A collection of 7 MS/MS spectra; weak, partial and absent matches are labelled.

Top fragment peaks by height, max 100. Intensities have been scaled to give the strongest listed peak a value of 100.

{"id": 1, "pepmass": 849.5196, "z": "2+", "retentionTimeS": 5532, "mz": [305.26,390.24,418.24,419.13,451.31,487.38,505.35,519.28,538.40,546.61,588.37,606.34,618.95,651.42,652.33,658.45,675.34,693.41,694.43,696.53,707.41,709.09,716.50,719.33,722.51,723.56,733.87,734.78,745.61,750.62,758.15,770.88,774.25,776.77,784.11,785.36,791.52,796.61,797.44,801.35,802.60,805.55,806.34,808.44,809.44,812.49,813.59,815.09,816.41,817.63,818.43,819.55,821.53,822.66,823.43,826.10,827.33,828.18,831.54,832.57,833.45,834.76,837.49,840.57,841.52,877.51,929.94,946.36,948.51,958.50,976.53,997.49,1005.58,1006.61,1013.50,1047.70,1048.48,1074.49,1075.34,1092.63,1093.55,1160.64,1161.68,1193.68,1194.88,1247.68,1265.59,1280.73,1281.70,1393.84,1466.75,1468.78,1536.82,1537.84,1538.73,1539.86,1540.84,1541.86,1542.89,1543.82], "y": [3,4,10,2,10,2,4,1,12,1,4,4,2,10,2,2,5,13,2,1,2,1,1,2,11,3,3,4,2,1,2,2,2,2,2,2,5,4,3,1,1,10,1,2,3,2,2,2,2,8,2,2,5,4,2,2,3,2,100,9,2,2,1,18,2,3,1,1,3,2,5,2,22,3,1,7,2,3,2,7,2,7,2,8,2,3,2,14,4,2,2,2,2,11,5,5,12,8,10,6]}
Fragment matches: [(451.31, "y_1 +K[TMTpro]"), (538.40, "y_2 +S"), (651.42, "y_3 +L"), (722.51, "y_4 +A"), (821.53, "y_5 +V"), (1005.58, "y_7 +PS"), (1092.63, "y_8 +S"), (1193.68, "y_9 +T"), (1280.73, "y_10 +S"), (418.24, "b_1 +[TMTpro]-I"), (505.35, "b_2 +S"), (606.34, "b_3 +T"), (693.41, "b_4 +S"), (877.51, "b_6 +PS"), (976.53, "b_7 +V"), (1047.70, "b_8 +A"), (1160.64, "b_9 +L"), (1247.68, "b_10 +S"), (588.37, "b_3-H2O"), (675.34, "b_4-H2O"), (390.24, "a_1"), (948.51, "a_7"), (840.57, "parent-H2O++"), (419.13, "b_1 M+1"), (652.33, "y_3 M+1"), (694.43, "b_4 M+1"), (723.56, "y_4 M+1"), (1006.61, "y_7 M+1"), (1093.55, "y_8 M+1"), (1161.68, "b_9 M+1"), (1281.70, "y_10 M+1")]
Suggested sequence: [TMTpro]-ISTSPSVALSK[TMTpro]
Posterior probability: 0.99
Molecular formula: C63[13C]14H134N14[15N]4O23 | Calculated monoisotopic mass: 1697.0220 Da | Mass error: +1.5 ppm | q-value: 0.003 | Species: Homo sapiens | Residues whose order the peaks leave open: P5-S6

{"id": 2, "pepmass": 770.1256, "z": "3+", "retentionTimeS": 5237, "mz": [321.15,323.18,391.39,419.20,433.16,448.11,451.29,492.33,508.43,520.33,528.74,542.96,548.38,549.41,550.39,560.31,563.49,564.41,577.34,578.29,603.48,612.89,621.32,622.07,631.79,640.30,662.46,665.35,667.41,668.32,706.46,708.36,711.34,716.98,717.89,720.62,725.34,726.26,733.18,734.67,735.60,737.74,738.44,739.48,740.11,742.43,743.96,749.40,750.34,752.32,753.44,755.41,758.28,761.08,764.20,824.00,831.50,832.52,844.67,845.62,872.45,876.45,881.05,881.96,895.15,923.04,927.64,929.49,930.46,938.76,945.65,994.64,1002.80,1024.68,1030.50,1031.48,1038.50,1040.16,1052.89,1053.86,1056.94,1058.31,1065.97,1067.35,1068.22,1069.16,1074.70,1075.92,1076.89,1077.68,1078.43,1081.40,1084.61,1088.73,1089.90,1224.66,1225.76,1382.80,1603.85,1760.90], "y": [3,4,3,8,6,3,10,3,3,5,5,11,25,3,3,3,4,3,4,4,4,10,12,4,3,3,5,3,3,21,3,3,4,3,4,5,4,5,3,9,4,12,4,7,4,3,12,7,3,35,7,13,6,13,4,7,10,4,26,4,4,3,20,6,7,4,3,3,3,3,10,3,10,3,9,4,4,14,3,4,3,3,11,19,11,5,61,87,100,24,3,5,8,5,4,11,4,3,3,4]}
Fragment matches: [(451.29, "y_1 +K[TMTpro]"), (548.38, "y_2 +P"), (662.46, "y_3 +N"), (876.45, "y_5 +LT"), (1030.50, "y_7 +PG"), (1224.66, "y_9 +PP"), (612.89, "y_9++"), (739.48, "y_11++ +PR"), (844.67, "y_13++ +PL"), (895.15, "y_14++ +T"), (945.65, "y_15++ +T"), (419.20, "b_1 +[TMTpro]-N"), (520.33, "b_2 +T"), (621.32, "b_3 +T"), (831.50, "b_5 +PL"), (1084.61, "b_7 +PR"), (542.96, "b_7++"), (716.98, "b_11++"), (824.00, "b_13++ +LT"), (1760.90, "b_14 +N"), (881.05, "b_14++"), (929.49, "b_15++ +P"), (492.33, "a_2"), (549.41, "y_2 M+1"), (832.52, "b_5 M+1"), (1031.48, "y_7 M+1"), (1225.76, "y_9 M+1")]
Suggested sequence: [TMTpro]-NTTPLPRPPPGLTNPK[TMTpro]
Posterior probability: 0.99
Molecular formula: C92[13C]14H176N24[15N]4O28 | Calculated monoisotopic mass: 2307.3560 Da | Mass error: -0.4 ppm | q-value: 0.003 | Species: Homo sapiens | Residues whose order the peaks leave open: P4-L5, P6-R7, P10-G11, L12-T13

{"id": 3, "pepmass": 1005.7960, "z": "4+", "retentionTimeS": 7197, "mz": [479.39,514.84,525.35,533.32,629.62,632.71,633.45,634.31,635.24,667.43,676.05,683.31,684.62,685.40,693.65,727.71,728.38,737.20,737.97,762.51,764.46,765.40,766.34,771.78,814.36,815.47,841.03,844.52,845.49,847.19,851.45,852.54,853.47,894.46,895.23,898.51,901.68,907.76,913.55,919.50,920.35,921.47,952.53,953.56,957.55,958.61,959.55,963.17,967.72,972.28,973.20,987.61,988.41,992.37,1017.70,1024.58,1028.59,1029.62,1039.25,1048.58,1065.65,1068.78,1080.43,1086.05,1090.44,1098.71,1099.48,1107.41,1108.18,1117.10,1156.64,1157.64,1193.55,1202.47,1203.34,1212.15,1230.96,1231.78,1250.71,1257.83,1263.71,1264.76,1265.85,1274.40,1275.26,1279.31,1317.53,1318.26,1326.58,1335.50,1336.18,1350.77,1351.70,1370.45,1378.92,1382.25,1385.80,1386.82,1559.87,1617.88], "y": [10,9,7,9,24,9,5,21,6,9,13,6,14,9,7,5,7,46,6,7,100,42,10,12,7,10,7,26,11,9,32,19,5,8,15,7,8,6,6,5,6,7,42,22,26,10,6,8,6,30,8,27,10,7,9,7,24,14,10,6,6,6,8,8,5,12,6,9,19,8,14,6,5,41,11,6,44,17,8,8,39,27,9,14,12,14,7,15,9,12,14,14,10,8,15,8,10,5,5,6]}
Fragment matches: [(667.43, "y_6"), (764.46, "y_7 +P"), (851.45, "y_8 +S"), (952.53, "y_9 +T"), (1065.65, "y_10 +I"), (1263.71, "y_12 +PT"), (1350.77, "y_13 +S"), (676.05, "y_13++"), (894.46, "y_17++"), (1039.25, "y_20++ +STT"), (1202.47, "y_23++ +PQT"), (1230.96, "y_24++ +G"), (1274.40, "y_25++ +S"), (533.32, "b_2 +[TMTpro]-EV"), (634.31, "b_3 +T"), (844.52, "b_5 +PI"), (957.55, "b_6 +L"), (1028.59, "b_7 +A"), (1156.64, "b_8 +Q"), (1257.83, "b_9 +T"), (1385.80, "b_10 +Q"), (737.20, "b_11++ +S"), (1559.87, "b_12 +S"), (1335.50, "b_23++"), (1378.92, "b_24++ +S"), (1048.58, "y_10-NH3"), (635.24, "b_3 M+1"), (765.40, "y_7 M+1"), (845.49, "b_5 M+1"), (852.54, "y_8 M+1"), (953.56, "y_9 M+1"), (958.61, "b_6 M+1"), (1029.62, "b_7 M+1"), (1157.64, "b_8 M+1"), (1264.76, "y_12 M+1"), (1351.70, "y_13 M+1"), (1386.82, "b_10 M+1")]
Suggested sequence: [TMTpro]-EVTPILAQTQSSGPQTSTTPQVLSPTITSPPNALPR via the M+1 peak
Posterior probability: 0.80

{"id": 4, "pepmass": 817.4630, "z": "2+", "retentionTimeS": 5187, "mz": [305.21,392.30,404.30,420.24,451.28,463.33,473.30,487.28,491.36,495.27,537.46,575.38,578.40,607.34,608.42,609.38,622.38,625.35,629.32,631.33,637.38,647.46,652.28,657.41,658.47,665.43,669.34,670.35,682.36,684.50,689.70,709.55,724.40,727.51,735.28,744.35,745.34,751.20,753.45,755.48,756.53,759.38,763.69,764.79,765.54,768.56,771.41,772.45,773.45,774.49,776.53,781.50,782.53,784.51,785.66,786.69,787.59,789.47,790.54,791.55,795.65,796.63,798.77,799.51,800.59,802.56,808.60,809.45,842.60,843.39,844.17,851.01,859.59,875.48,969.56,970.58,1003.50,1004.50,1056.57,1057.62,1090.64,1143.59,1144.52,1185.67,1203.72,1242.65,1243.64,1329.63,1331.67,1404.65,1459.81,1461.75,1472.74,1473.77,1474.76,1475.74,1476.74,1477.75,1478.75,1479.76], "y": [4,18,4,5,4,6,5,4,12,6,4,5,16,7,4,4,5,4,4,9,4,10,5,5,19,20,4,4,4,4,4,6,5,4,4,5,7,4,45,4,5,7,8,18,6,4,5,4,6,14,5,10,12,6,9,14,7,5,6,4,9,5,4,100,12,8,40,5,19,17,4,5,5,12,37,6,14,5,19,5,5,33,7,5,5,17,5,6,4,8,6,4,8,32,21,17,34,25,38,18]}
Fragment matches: [(631.33, "y_5"), (759.38, "y_6 +Q"), (969.56, "y_8 +PL"), (1056.57, "y_9 +S"), (1143.59, "y_10 +S"), (1242.65, "y_11 +V"), (392.30, "b_1 +[TMTpro]-S"), (491.36, "b_2 +V"), (578.40, "b_3 +S"), (665.43, "b_4 +S"), (875.48, "b_6 +PL"), (1003.50, "b_7 +Q"), (1090.64, "b_8 +S"), (1203.72, "b_9 +L"), (1331.67, "b_10 +Q"), (1459.81, "b_11 +Q"), (473.30, "b_2-H2O"), (647.46, "b_4-H2O"), (744.35, "b_5-H2O"), (1185.67, "b_9-H2O"), (463.33, "a_2"), (637.38, "a_4"), (808.60, "parent-H2O++"), (970.58, "y_8 M+1"), (1004.50, "b_7 M+1"), (1057.62, "y_9 M+1"), (1144.52, "y_10 M+1"), (1243.64, "y_11 M+1")]
Suggested sequence: [TMTpro]-SVSSPLQSLQQR
Posterior probability: 0.99
Molecular formula: C63[13C]7H121N19[15N]2O23 | Calculated monoisotopic mass: 1632.9120 Da | Mass error: -0.3 ppm | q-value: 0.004 | Species: Homo sapiens | Residues whose order the peaks leave open: P5-L6

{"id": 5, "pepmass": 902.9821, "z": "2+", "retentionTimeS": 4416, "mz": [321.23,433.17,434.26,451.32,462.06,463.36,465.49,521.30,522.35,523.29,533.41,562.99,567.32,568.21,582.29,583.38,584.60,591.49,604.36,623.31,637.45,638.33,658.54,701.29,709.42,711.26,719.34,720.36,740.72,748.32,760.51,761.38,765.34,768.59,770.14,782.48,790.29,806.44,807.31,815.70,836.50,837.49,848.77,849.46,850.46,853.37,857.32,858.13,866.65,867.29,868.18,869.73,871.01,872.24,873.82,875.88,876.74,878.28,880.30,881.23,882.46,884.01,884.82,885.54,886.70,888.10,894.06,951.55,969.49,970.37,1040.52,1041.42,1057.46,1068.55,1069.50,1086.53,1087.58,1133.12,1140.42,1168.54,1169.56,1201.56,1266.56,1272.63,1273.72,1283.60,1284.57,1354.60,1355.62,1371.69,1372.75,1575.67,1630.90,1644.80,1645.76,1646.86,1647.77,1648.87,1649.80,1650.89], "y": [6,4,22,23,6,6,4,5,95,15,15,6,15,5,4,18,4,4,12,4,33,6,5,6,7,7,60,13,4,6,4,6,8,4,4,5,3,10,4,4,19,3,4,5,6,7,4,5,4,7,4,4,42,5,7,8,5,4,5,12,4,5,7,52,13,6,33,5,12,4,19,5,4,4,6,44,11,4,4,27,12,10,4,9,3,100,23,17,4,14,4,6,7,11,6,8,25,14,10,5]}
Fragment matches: [(451.32, "y_1 +K[TMTpro]"), (522.35, "y_2 +A"), (637.45, "y_3 +N[Deamidated]"), (765.34, "y_4 +Q"), (836.50, "y_5 +A"), (1086.53, "y_7 +SY"), (1201.56, "y_8 +D"), (1272.63, "y_9 +A"), (1371.69, "y_10 +V"), (434.26, "b_1 +[TMTpro]-E"), (533.41, "b_2 +V"), (604.36, "b_3 +A"), (719.34, "b_4 +D"), (806.44, "b_5 +S"), (969.49, "b_6 +Y"), (1040.52, "b_7 +A"), (1168.54, "b_8 +Q"), (1283.60, "b_9 +N[Deamidated]"), (1354.60, "b_10 +A"), (748.32, "y_4-NH3"), (1068.55, "y_7-H2O"), (1069.50, "y_7-NH3"), (701.29, "b_4-H2O"), (951.55, "b_6-H2O"), (1266.56, "b_9-NH3"), (894.06, "parent-H2O++"), (523.29, "y_2 M+1"), (638.33, "y_3 M+1"), (720.36, "b_4 M+1"), (807.31, "b_5 M+1"), (837.49, "y_5 M+1"), (970.37, "b_6 M+1"), (1041.42, "b_7 M+1"), (1087.58, "y_7 M+1"), (1169.56, "b_8 M+1"), (1273.72, "y_9 M+1"), (1284.57, "b_9 M+1"), (1355.62, "b_10 M+1"), (1372.75, "y_10 M+1")]
Suggested sequence: [TMTpro]-EVADSYAQN[Deamidated]AK[TMTpro]
Posterior probability: 0.99
Molecular formula: C66[13C]14H127N15[15N]4O27 | Calculated monoisotopic mass: 1803.9500 Da | Mass error: -0.2 ppm | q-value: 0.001 | Species: Homo sapiens | Residues whose order the peaks leave open: none

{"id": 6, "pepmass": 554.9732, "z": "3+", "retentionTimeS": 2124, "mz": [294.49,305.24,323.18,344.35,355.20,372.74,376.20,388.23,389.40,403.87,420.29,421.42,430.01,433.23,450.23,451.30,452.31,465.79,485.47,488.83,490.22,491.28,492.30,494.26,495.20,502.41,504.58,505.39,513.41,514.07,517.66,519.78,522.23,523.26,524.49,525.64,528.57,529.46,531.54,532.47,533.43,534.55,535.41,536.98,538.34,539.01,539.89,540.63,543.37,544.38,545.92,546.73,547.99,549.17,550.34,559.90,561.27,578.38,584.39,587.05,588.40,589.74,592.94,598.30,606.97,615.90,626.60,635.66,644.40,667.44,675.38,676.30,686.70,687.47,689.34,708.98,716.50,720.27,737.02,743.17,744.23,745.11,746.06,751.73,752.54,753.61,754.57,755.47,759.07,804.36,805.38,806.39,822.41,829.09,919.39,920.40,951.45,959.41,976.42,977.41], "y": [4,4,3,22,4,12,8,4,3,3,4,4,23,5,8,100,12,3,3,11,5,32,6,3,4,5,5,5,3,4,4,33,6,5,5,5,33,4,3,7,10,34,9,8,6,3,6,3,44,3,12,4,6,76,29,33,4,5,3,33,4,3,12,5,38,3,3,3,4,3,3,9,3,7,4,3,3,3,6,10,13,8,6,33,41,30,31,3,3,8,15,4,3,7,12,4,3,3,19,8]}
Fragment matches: [(451.30, "y_1 +K[TMTpro]"), (550.34, "y_2 +V"), (687.47, "y_3 +H"), (344.35, "y_3++"), (587.05, "y_8++"), (376.20, "b_1 +[TMTpro]-A"), (491.28, "b_2 +N[Deamidated]"), (676.30, "b_4 +GQ"), (805.38, "b_5 +E"), (919.39, "b_6 +N"), (976.42, "b_7 +G"), (488.83, "b_7++"), (606.97, "b_9++ +HV"), (372.74, "y_4++ or y_7+++"), (430.01, "y_5++ or y_9+++"), (549.17, "parent-H2O+++"), (452.31, "y_1 M+1"), (492.30, "b_2 M+1"), (806.39, "b_5 M+1"), (920.40, "b_6 M+1"), (977.41, "b_7 M+1")]
Suggested sequence: [TMTpro]-AN[Deamidated]GQENGHVK[TMTpro]
Posterior probability: 0.95
Molecular formula: C58[13C]14H117N17[15N]4O23 | Calculated monoisotopic mass: 1661.8982 Da | Mass error: -0.3 ppm | Residues whose order the peaks leave open: G3-Q4

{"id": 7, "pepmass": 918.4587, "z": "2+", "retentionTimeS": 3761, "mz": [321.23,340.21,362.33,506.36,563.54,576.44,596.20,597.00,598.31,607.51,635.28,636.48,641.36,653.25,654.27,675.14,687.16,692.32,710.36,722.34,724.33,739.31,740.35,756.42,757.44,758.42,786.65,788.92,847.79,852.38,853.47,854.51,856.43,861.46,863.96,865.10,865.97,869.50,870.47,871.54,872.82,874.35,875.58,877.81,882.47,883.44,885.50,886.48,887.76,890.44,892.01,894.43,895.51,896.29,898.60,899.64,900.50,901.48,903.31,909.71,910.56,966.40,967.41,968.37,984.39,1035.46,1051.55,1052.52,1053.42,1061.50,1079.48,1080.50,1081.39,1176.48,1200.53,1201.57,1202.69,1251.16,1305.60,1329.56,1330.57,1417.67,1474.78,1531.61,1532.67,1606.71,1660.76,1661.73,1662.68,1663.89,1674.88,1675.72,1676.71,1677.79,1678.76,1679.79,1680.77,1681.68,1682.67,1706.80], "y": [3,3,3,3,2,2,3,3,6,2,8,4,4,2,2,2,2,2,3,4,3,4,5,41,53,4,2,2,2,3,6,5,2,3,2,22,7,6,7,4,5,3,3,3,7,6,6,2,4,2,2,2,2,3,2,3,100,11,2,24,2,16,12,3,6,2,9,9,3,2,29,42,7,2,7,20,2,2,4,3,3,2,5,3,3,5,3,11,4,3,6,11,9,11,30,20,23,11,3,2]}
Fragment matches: [(757.44, "y_6"), (870.47, "y_7 +I"), (984.39, "y_8 +N"), (1201.57, "y_10 +GC[Carbamidomethyl]"), (1417.67, "y_12 +SE"), (1474.78, "y_13 +G"), (362.33, "b_1 +[TMTpro]-G"), (506.36, "b_3 +GS"), (635.28, "b_4 +E"), (692.32, "b_5 +G"), (852.38, "b_6 +C[Carbamidomethyl]"), (966.40, "b_7 +N"), (1079.48, "b_8 +I"), (1176.48, "b_9 +P"), (1305.60, "b_10 +Q[Deamidated]"), (1532.67, "b_12 +NI"), (1661.73, "b_13 +E"), (739.31, "y_6-H2O"), (740.35, "y_6-NH3"), (853.47, "y_7-NH3"), (1061.50, "b_8-H2O"), (1051.55, "a_8"), (909.71, "parent-H2O++"), (758.42, "y_6 M+1"), (871.54, "y_7 M+1"), (1202.69, "y_10 M+1"), (1662.68, "b_13 M+1")]
Suggested sequence: [TMTpro]-GGSEGC[Carbamidomethyl]NIPQ[Deamidated]NIER
Posterior probability: 0.80
Lower-ranked matches: [TMTpro]-GGSEGC[Carbamidomethyl]NIPQN[Deamidated]IER [0.05]
Species: Homo sapiens

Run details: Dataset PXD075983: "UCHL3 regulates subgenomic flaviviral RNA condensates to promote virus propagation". The sample is from Homo sapiens. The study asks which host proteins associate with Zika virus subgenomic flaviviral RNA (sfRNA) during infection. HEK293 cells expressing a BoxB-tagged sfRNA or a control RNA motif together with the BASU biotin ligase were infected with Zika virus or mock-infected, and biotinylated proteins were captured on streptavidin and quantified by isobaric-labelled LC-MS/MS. Protein cleavage by trypsin. Which instrument and fragmentation? Q Exactive HF and CID. Fragment tolerance: 0.5 m/z.